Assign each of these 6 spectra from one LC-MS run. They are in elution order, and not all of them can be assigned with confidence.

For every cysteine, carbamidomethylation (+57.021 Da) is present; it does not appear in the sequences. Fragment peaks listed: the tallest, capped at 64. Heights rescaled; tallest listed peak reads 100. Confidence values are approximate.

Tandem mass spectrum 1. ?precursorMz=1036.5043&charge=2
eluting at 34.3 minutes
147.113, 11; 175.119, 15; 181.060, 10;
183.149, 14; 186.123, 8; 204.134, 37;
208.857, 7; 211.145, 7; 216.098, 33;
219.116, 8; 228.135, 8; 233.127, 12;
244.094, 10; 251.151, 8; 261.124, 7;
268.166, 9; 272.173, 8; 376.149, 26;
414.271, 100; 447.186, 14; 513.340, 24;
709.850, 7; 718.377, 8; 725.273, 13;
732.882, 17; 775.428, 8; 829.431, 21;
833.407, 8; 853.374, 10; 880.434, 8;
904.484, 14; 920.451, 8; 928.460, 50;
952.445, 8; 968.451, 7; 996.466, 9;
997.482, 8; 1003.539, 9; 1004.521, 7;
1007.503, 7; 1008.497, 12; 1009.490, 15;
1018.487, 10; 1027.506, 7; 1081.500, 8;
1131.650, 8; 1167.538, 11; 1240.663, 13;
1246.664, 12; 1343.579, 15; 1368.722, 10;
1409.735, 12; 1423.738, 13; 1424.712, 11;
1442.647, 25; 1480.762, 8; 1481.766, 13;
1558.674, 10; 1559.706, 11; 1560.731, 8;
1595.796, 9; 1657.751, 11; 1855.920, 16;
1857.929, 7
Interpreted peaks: y1 147.113; internal PI-CO 183.149; y2-H2O 186.123; y2 204.134; internal PI 211.145; b2 216.098; internal PY-CO 233.127; internal PY 261.124; internal PIG 268.166; internal PYD 376.149; y4 414.271; internal PYDA 447.186; y5 513.340; internal PYDAYD 725.273; y7 775.428; y8 904.484; y16 2+ 928.460; y9 1003.539; parent-NH3 2+ 1027.506; y10 1131.650; b10 1167.538; y11 1246.664; y12 1409.735; y13 1480.762; y13 13C 1481.766; b13 1558.674; y14 1595.796; b14 1657.751; y16 1855.920
Peptide candidates:
1. SQPYDAYDKVEFDVPIGK at M+1 - 0.99
Bond coverage: 13 of 17 | Stretches of unproven order: S1-Q2, P3-Y4, F12-D13, P15-I16

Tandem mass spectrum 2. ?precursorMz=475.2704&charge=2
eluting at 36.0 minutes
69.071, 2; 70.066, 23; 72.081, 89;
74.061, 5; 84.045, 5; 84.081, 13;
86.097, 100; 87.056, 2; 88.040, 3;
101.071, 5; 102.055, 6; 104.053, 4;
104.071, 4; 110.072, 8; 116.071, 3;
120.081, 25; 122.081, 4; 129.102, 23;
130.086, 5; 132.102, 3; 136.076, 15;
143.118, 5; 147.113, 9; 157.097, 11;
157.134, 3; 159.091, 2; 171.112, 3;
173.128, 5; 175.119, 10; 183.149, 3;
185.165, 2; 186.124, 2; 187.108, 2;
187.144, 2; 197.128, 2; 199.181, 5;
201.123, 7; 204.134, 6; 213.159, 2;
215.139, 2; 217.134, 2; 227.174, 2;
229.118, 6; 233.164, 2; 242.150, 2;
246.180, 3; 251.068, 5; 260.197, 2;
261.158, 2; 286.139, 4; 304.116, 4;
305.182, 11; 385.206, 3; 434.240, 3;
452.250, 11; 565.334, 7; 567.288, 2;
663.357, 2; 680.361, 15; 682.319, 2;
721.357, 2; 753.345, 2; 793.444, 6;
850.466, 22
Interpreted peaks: immonium V 72.081; immonium T 74.061; immonium K-NH3 84.081; immonium L/I 86.097; immonium D 88.040; immonium F 120.081; a2 129.102; y1-NH3 130.086; internal GL-CO 143.118; y1 147.113; b2 157.097; internal GL 171.112; y2-H2O 186.124; y2-NH3 187.108; internal LD-CO 201.123; y2 204.134; internal LD 229.118; internal IF-CO 233.164; internal IF 261.158; internal GLD 286.139; y3 305.182; b4 385.206; y4-H2O 434.240; y4 452.250; y5 565.334; y6 680.361; y7 793.444; y8 850.466
Peptide candidates:
1. VGLDIFTGK - 0.99
Error: -1.9 ppm | Bond coverage: 8 of 8 | Specificity: one end was not made by the enzyme | Stretches of unproven order: none

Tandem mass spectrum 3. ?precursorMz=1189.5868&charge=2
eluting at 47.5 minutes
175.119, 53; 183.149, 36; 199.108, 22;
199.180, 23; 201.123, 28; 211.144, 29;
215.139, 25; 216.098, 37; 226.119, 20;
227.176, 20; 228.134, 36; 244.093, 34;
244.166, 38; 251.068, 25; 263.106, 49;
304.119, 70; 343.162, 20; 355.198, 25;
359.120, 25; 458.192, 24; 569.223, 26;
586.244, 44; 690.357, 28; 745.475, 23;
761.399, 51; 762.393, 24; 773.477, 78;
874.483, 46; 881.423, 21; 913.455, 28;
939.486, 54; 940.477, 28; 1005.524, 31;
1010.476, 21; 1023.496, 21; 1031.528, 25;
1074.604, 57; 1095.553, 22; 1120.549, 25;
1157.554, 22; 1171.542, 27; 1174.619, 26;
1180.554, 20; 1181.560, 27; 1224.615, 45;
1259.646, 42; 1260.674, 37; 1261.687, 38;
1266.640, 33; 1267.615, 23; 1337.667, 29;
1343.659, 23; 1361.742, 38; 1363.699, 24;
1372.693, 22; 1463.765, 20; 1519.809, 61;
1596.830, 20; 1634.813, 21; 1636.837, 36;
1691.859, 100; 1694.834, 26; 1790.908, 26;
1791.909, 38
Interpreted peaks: y1 175.119; b2 228.134; b3 343.162; internal DNE 359.120; b5-NH3 569.223; b5 586.244; y5 690.357; y6 761.399; y7 874.483; y9 1074.604; y11 1260.674; y11 13C 1261.687; y12 1361.742; y14 1519.809; y15 1634.813; y16 1691.859; y17 1790.908; y17 13C 1791.909
Peptide candidates:
1. VQDNEVGDGTTSVTVLACELLR at M+2 - 0.95
Bond coverage: 13 of 21 | Stretches of unproven order: V1-Q2, N4-E5, G9-T10, S12-V13, T14-V15, C18-L21

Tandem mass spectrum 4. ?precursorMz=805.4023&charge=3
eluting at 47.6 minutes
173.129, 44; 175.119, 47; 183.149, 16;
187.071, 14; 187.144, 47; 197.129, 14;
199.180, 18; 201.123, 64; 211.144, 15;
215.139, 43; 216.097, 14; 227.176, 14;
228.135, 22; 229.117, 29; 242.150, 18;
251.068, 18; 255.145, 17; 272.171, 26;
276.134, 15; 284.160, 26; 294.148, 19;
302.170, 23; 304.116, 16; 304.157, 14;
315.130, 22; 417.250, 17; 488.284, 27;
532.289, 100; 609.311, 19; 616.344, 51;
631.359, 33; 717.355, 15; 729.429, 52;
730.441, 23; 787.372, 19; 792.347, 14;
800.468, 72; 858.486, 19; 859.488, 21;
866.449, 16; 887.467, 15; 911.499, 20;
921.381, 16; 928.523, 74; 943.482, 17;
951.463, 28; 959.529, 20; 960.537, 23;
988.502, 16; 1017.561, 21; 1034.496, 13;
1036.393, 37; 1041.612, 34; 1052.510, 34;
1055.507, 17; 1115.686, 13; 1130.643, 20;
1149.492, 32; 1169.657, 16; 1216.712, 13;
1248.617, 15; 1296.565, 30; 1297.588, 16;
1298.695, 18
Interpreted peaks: a2 187.144; b2-H2O 197.129; b2 215.139; y2 294.148; y5 609.311; y9-CH4SO 887.467; y9 951.463; y10-H2O 1034.496; y10 1052.510; b11 1248.617
Peptide candidates:
1. TLESINLESNFLTGDGIMAIM(+15.99)K at M+1 - 0.60
2. TLESINLESN(+0.98)FLTGDGIMAIM(+15.99)K - 0.05
3. TLESIN(+0.98)LESNFLTGDGIMAIM(+15.99)K - 0.05
A deamidated peptide is hard to tell from a heavier isotope of the unmodified one.

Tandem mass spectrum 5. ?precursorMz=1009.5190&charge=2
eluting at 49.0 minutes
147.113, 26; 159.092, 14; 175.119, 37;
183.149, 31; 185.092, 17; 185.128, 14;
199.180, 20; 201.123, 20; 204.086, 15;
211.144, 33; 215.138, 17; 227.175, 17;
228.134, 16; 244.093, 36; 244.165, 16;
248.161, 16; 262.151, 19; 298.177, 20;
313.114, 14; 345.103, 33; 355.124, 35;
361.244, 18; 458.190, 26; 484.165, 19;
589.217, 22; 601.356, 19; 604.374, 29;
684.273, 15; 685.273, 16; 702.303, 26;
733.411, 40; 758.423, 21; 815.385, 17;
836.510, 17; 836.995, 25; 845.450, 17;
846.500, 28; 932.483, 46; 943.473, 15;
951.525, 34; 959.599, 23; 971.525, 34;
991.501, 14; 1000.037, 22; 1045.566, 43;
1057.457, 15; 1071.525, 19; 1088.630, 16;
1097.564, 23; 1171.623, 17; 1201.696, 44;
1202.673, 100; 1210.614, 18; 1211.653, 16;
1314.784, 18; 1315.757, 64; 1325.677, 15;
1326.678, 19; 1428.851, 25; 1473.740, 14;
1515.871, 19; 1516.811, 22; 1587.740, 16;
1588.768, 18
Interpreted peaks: y1 147.113; y2 248.161; b3-H2O 355.124; y3 361.244; b4-H2O 484.165; b5 589.217; y6 604.374; b6-H2O 684.273; b6-NH3 685.273; b6 702.303; y7 733.411; y14 2+ 758.423; b7 815.385; y8 846.500; y9 959.599; parent-H2O 2+ 1000.037; y10 1088.630; y11 1202.673; y12 1315.757; y13 1428.851; y14 1515.871
Peptide candidates:
1. EENESLINELIESGVLTK at M+1 - 0.99
Bond coverage: 12 of 17 | Stretches of unproven order: E1-E4, S13-V15

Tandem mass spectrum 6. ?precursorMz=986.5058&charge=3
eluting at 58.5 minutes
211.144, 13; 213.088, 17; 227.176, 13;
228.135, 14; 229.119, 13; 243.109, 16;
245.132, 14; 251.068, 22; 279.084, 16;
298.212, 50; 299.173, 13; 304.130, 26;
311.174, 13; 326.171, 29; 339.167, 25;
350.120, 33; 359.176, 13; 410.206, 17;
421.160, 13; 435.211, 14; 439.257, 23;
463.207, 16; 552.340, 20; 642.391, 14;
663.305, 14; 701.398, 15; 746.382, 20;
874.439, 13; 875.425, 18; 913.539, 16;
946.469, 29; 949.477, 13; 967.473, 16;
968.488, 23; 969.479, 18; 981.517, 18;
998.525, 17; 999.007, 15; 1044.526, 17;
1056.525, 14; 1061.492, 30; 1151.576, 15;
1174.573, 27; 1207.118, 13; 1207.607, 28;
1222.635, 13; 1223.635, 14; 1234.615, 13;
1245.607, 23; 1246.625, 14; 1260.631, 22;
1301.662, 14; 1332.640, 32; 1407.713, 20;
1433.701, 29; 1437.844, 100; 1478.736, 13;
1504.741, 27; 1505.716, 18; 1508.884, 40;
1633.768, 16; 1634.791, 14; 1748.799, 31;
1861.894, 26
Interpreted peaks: b3 298.212; internal PDI 326.171; internal LMN 359.176; internal PDIL 439.257; internal PDILL 552.340; y6 746.382; y7 875.425; y8 946.469; y19 2+ 1044.526; y9 1061.492; y10 1174.573; y22 2+ 1207.118; y11 1245.607; y12 1332.640; y13 1433.701; y14 1504.741; y15 1633.768; y16 1748.799; y17 1861.894
Peptide candidates:
1. ALLMNPDILLLDEATSALDAESEHFVK at M+2 - 0.90
2. ALLMN(+0.98)PDILLLDEATSALDAESEHFVK at M+1 - 0.10
A deamidated peptide is hard to tell from a heavier isotope of the unmodified one.
Bond coverage: 15 of 26 | Stretches of unproven order: A1-L3, M4-N5, P6-I8, S22-K27

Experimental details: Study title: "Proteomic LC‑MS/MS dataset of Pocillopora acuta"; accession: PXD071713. The sample was taken from Pocillopora acuta. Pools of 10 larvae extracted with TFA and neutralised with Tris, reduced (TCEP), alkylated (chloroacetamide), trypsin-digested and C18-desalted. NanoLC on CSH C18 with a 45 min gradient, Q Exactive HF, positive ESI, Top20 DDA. Sample conditions: material: whole larvae (pool of 10); time: stage 4 settler. Proteins were cut into peptides with trypsin. Fragmentation was carried out by HCD, with Q Exactive HF as the instrument.